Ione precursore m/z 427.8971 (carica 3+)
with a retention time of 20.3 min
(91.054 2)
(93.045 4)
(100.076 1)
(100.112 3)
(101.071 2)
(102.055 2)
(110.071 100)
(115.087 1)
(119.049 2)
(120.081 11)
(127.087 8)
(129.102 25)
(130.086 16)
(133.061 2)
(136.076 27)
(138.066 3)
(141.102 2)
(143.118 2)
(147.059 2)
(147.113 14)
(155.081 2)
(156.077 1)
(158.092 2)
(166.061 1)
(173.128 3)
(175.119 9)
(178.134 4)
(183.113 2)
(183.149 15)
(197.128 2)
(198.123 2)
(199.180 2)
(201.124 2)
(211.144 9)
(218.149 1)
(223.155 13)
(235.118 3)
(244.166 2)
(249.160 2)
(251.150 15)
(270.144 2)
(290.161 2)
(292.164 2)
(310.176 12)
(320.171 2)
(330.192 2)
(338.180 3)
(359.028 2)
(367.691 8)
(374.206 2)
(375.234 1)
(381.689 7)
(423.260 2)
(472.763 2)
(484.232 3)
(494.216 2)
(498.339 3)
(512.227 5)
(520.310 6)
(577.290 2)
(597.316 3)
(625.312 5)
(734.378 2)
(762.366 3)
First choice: HLSC[Propionamide]LHPIYK 90%
Modified residues: propionamide on C4
Molecular formula: C59H92N16O14S
Theoretical neutral mass: 1280.6700 Da
Matched intensity: 75%
Measured neutral mass: 1280.669 Da
Marked peaks:
110.071	imm H
129.102	y1-H2O+
130.086	y1-NH3+
136.076	imm Y
147.113	y1+
173.128	int LS-CO
183.113	int LS-H2O
183.149	int PI-CO
201.124	int LS
211.144	int PI
223.155	a2+
235.118	int HP
251.150	b2+
292.164	y2-H2O+
310.176	y2+
320.171	b3-H2O+
338.180	b3+
374.206	int PIY
381.689	b6++
423.260	y3+
484.232	a4+
494.216	b4-H2O+
512.227	b4+
520.310	y4+
597.316	a5+
625.312	b5+
734.378	a6+
762.366	b6+

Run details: For digestion, trypsin was used. Peptide fragmentation: HCD.